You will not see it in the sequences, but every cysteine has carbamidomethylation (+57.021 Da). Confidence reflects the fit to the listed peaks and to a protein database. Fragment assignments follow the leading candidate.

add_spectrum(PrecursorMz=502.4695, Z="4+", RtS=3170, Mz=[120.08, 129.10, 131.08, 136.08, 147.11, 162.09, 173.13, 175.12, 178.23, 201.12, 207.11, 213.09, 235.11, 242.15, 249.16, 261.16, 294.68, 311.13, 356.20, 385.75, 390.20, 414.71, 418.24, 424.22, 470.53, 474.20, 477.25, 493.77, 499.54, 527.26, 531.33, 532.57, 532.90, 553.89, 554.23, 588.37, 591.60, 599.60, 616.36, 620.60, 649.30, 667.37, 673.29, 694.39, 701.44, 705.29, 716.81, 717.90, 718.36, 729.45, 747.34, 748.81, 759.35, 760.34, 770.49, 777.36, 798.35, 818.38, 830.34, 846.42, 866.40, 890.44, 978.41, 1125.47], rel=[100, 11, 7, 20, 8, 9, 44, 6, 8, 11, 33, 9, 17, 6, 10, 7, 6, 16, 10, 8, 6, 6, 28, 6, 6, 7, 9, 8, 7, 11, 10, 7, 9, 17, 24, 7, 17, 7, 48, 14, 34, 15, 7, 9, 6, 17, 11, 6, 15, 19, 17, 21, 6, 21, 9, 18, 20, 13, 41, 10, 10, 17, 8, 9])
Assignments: y1 +K = 147.11, y3 +GG = 261.16, y3^2 = 131.08, y4 +E = 390.20, y5 +H = 527.26, y7 +GY = 747.34, y8 +A = 818.38, y9 +C = 978.41, y10 +F = 1125.47, y12^2 +HM(ox) = 705.29, y12^3 = 470.53, y13^2 +S = 748.81, y13^3 = 499.54, y14^2 +Y = 830.34, y14^3 = 553.89, y15^3 +I = 591.60, y16^3 +S = 620.60, b2 +FS = 235.11, y1-18 = 129.10, y6-17 = 673.29, y10-18^2 = 554.23, y13-64^2 = 716.81, a2 = 207.11, int. SI-28 = 173.13, int. SI = 201.12, immonium F = 120.08, immonium Y = 136.08
Proposed peptide: FSIYSHM(ox)FCAGYHEGGK (confidence 99%)
Mods: oxidation on M7 | Chemical formula: C90H123N23O26S2 | Theoretical neutral mass: 2005.8451 Da | Intensity explained: 53% | Observed mass: 2005.849 Da | Residues whose order the peaks leave open: H6-M7, G11-Y12
Likely co-fragmented peptide: RAQFILQGDACVK [z=3] - b3 = 356.20, y4 = 477.25, b5 = 616.36, y6 = 649.30, b6 = 729.45, y7 = 777.36, y8 = 890.44

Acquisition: Proteolysis was carried out with trypsin. Fragment spectra were generated by HCD and measured on Orbitrap Fusion Lumos.